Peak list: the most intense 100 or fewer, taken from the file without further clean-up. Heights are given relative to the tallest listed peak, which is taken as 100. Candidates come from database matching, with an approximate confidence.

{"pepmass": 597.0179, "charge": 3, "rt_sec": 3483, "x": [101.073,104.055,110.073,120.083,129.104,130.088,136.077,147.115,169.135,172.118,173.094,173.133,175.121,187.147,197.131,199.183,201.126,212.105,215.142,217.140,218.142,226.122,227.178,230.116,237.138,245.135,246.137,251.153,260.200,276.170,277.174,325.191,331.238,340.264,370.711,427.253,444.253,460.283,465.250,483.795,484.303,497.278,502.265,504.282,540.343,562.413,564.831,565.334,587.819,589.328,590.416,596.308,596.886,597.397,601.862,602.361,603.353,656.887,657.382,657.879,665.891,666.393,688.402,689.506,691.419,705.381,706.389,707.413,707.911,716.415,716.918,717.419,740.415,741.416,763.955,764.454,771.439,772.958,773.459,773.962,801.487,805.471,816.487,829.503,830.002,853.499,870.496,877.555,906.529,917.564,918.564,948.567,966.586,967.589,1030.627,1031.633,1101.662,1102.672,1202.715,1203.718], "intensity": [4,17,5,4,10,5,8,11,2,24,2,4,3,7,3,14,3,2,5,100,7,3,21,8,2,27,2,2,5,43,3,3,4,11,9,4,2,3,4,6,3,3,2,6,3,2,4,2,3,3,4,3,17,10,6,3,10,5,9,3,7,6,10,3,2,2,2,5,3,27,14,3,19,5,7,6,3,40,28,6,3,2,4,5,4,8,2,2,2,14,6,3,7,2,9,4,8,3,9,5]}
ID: MILTQTALTKVEEALK
Match probability: 0.99
Elemental formula: C79H141N19O25S
Calculated mass: 1788.0067 Da
Precursor error: +14.1 ppm
Matched intensity: 62%
Backbone bonds with an ion: 14 of 15
Source protein: Large ribosomal subunit protein uL4 (rplD, A0AAW9JW07)
Position in protein: 192-207
Species: Carnobacterium maltaromaticum
Residues whose order the peaks leave open: L8-T9
Assigned peaks: 101.073 (immonium Q), 104.055 (immonium M), 129.104 (y1-H2O), 130.088 (y1-NH3), 147.115 (y1), 173.094 (TA internal), 187.147 (LT-CO internal), 197.131 (LT-H2O internal), 199.183 (IL-CO internal), 212.105 (TQ-H2O internal), 215.142 (LT internal), 217.140 (a2), 218.142 (a2+i), 227.178 (IL internal), 230.116 (TQ internal), 245.135 (b2), 246.137 (b2+i), 260.200 (y2), 331.238 (y3), 444.253 (LTQT internal), 460.283 (y4), 589.328 (y5), 601.862 (y11^2), 602.361 (y11^2+i), 656.887 (y12-H2O^2), 657.382 (y12-NH3^2), 657.879 (y12-NH3^2+i), 665.891 (y12^2), 666.393 (y12^2+i), 688.402 (y6), 707.413 (y13-H2O^2), 707.911 (y13-H2O^2+i), 716.415 (y13^2), 716.918 (y13^2+i), 717.419 (y13^2+2i), 763.955 (y14-H2O^2), 764.454 (y14-H2O^2+i), 772.958 (y14^2), 773.459 (y14^2+i), 773.962 (y14^2+2i), 816.487 (y7), 829.503 (y15^2), 830.002 (y15^2+i), 1030.627 (y9), 1031.633 (y9+i), 1101.662 (y10), 1102.672 (y10+i), 1202.715 (y11), 1203.718 (y11+i)

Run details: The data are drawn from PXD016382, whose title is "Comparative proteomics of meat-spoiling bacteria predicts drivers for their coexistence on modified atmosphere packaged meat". Sample conditions: material: bacterial cells; medium: meat simulation medium; time: exponential growth phase. Digested with trypsin. Instrument and fragmentation method: Q Exactive HF-X, HCD.